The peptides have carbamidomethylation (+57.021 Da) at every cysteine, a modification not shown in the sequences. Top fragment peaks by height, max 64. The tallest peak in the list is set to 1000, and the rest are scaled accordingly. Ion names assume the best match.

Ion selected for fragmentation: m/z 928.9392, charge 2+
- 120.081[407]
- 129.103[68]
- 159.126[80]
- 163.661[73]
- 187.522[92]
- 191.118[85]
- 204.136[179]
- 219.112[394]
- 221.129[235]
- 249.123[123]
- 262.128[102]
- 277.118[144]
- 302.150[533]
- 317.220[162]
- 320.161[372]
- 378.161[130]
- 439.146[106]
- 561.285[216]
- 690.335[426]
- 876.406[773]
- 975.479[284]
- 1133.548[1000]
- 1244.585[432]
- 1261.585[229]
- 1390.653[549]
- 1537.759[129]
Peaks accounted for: [(204.136, "y_2"), (317.220, "y_3"), (561.285, "y_5"), (690.335, "y_6"), (876.406, "y_7"), (975.479, "y_8"), (1133.548, "y_10"), (1261.585, "y_11"), (1390.653, "y_12"), (219.112, "b_2"), (320.161, "b_3"), (129.103, "y_1-H2O"), (1244.585, "y_11-NH3"), (302.150, "b_3-H2O"), (191.118, "a_2"), (221.129, "internal TF-CO"), (249.123, "internal TF"), (277.118, "internal FE"), (120.081, "immonium F")]
Leading candidate: FATFEQGTVWEDELGK, 99%
Mods: none | Formula: C85H121N19O28 | Backbone bonds with an ion: 11 of 15 | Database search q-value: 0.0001 | Source protein: ATP-citrate synthase (LOC113505697, A0A7E5WTZ2) | Taxon: Trichoplusia ni | Neutral mass: 1855.864 Da | Residues the ladder does not order: F1-A2, G7-T8, D12-E13, G15-K16

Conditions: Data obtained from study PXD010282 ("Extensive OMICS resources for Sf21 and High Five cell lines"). Species listed for the study: Spodoptera frugiperda and Trichoplusia ni. Sample conditions: strain: High Five; material: cells; extract: tryptic peptides, high pH reversed-phase prefractionated; method: MaxQuant Andromeda peak list, HCD FTMS. The peptides come from proteins digested with trypsin. The peak lists were processed by MaxQuant, which moves fragments of known charge to their 1+ m/z.